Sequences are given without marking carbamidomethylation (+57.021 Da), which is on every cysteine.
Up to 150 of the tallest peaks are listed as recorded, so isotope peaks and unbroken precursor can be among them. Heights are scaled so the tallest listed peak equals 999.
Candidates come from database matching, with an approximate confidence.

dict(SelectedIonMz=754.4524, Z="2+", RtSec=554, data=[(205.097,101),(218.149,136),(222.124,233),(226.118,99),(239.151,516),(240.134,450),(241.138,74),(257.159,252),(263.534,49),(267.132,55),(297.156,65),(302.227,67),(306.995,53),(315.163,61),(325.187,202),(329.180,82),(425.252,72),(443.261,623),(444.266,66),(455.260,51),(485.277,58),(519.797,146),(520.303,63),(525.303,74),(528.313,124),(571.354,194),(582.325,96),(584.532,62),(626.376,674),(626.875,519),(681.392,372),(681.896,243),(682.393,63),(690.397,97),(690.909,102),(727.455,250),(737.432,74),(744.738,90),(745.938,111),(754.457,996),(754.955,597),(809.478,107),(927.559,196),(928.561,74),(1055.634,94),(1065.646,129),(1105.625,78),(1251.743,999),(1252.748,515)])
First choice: KQPVQK(+72.02)GVKPQAK
Confidence in the match: 75%
Measured neutral mass: 1506.890 Da
Assignments:
- y11, 1251.743
- y11²⁺, 626.376
- y4, 443.261
- y11²⁺ isotope, 626.875
- b2-H2O, 239.151
- y11 isotope, 1252.748
- b2-NH3, 240.134
- b12²⁺, 681.392
- b2, 257.159
- y7, 727.455
- b12²⁺ isotope, 681.896
- internal QPV, 325.187
- y8, 927.559
- y5, 571.354
- y9-NH3²⁺, 519.797
- y2, 218.149
- b9, 1065.646
- y9²⁺, 528.313
- p-NH3²⁺, 745.938
- internal QP, 226.118
- y12²⁺, 690.397
- internal PVQK(+72.02)G, 582.325
- y9, 1055.634
- y3-NH3, 329.180
- b2-NH3 isotope, 241.138
- y8 isotope, 928.561
- internal PVQK(+72.02), 525.303
- y4-H2O, 425.252
- y4 isotope, 444.266
- internal PQA, 297.156
- b12²⁺ 2nd isotope, 682.393
- y9-NH3²⁺ isotope, 520.303

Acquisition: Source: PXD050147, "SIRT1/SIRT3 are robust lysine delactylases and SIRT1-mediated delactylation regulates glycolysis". organism=Homo sapiens. Sample conditions: strain: HepG2; material: cells; health: hepatoblastoma; genotype: SIRT1 knockout; extract: lysine lactylation peptide enrichment (pan anti-Kla). Peptides were generated by digestion with trypsin. Note that the data were acquired on Q Exactive HF with HCD fragmentation.